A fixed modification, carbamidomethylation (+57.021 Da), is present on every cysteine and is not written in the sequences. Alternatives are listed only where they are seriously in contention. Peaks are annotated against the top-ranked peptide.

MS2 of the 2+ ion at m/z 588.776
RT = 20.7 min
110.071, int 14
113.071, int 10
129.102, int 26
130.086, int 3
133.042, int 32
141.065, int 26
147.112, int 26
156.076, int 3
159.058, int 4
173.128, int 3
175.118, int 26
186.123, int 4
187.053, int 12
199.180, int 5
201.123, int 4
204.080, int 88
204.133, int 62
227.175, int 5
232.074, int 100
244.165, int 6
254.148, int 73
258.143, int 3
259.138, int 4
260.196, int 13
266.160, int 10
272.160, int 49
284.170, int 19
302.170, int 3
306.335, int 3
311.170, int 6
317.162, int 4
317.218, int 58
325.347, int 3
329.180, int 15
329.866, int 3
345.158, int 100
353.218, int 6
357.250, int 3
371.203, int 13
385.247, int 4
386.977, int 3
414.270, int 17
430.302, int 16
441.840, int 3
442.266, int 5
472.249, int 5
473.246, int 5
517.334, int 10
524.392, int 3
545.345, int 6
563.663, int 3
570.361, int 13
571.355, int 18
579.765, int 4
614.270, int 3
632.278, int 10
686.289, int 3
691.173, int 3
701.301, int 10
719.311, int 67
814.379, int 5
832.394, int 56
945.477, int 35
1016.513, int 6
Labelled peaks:
m/z 110.071: imm. H
m/z 129.102: y1-H2O
m/z 130.086: y1-NH3
m/z 133.042: a1
m/z 147.112: y1
m/z 173.128: internal-LS-CO
m/z 199.180: internal-LL-CO
m/z 201.123: internal-LS
m/z 204.080: a2
m/z 227.175: internal-LL
m/z 232.074: b2
m/z 266.160: y2-H2O
m/z 284.170: y2
m/z 317.162: a3
m/z 345.158: b3
m/z 371.203: y3
m/z 472.249: y4
m/z 473.246: y8(2+)
m/z 579.765: parent-H2O(2+)
m/z 614.270: y5-H2O
m/z 632.278: y5
m/z 701.301: y6-H2O
m/z 719.311: y6
m/z 814.379: y7-H2O
m/z 832.394: y7
m/z 945.477: y8
m/z 1016.513: y9
Suggested sequence: CALLSCTSHK, probability 99%
PTMs: only the fixed ones | Molecular formula: C47H81N15O16S2 | Explained intensity: 57% | Species: Homo sapiens | Precursor neutral mass: 1175.537 Da

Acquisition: Material from Homo sapiens was analysed. The sample: run type: fraction series; strain: HCCLM3; material: cells; health: hepatocellular carcinoma; method: Q Exactive, data-dependent LC-MS/MS. Fragmentation was carried out by HCD.